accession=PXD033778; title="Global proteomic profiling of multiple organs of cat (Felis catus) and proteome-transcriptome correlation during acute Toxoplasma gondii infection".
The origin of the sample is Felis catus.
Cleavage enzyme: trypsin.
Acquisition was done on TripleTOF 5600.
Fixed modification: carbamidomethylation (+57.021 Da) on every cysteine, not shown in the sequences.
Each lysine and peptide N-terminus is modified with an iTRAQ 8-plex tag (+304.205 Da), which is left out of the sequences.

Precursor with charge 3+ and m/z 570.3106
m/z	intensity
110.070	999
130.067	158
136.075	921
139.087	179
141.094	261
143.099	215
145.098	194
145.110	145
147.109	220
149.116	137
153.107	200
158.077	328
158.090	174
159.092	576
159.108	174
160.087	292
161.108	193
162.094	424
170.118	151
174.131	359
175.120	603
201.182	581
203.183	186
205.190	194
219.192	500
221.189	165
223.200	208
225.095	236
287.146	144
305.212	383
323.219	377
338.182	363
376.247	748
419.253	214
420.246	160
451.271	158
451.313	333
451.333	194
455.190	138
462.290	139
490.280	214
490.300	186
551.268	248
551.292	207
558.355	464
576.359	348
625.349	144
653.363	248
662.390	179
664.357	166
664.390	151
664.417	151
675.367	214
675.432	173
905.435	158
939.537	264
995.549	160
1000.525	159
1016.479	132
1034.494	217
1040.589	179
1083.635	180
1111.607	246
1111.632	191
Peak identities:
y1 175.120
y2 338.182
y3 451.271
y5 675.367
y7 905.435
y8 1034.494
b1 376.247
b3 576.359
b4 675.432
y1-NH3 158.090
y8-H2O 1016.479
b3-H2O 558.355
int TESH 455.190
imm(H) 110.070
imm(Y) 136.075
tag ion 305.212
First choice: ALSVETESHIYR
Assignment confidence: near certain, 99%
Modified residues: only the fixed ones | Calculated monoisotopic mass: 1707.9099 Da | Cleavages seen: 8 of 11 | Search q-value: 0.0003 | From protein: ascorbate ferrireductase (transmembrane) (LOC101095404, A0ABI8ARA7) | Position in protein: 73-84 | Taxon: Felis catus | Precursor neutral mass: 1707.910 Da | Order not shown by the fragments: L2-S3, T6-E7, S8-H9